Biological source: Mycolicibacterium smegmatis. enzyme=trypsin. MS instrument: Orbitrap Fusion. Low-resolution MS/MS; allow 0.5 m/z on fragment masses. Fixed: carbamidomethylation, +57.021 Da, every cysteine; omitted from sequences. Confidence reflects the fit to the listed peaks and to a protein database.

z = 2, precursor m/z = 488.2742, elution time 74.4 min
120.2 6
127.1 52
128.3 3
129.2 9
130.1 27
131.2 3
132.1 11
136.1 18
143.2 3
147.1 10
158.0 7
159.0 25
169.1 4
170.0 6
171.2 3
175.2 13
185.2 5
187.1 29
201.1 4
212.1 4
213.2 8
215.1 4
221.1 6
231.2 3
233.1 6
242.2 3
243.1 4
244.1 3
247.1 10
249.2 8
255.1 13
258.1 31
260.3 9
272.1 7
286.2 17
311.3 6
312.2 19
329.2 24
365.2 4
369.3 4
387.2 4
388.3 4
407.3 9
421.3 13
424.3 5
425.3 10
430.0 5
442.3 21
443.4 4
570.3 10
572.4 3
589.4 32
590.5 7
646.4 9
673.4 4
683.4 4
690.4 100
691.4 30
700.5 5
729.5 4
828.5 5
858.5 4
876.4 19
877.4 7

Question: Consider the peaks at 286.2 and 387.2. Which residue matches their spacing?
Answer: The observed gap, 101.0, agrees with the residue mass of threonine (T), 101.0.

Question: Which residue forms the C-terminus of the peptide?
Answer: It is arginine (R).

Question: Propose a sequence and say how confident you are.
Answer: {"VWTFLGPR": "firm"}

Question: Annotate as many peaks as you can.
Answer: 175.2: y1; 272.1: y2; 329.2: y3; 442.3: y4; 589.4: y5; 690.4: y6; 876.4: y7; 286.2: b2; 387.2: b3; 255.1: y2-NH3; 311.3: y3-H2O; 312.2: y3-NH3; 424.3: y4-H2O; 425.3: y4-NH3; 572.4: y5-NH3; 673.4: y6-NH3; 858.5: y7-H2O; 369.3: b3-H2O; 258.1: a2; 120.2: Imm-F; 159.0: Imm-W; 443.4: y4 M+1; 590.5: y5 M+1; 691.4: y6 M+1; 877.4: y7 M+1

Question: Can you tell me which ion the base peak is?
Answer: Peak m/z 690.4 -> y6: the last 6 residues (TFLGPR), charge 1+.

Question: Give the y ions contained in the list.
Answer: y1, y2, y3, y4, y5, y6 and y7.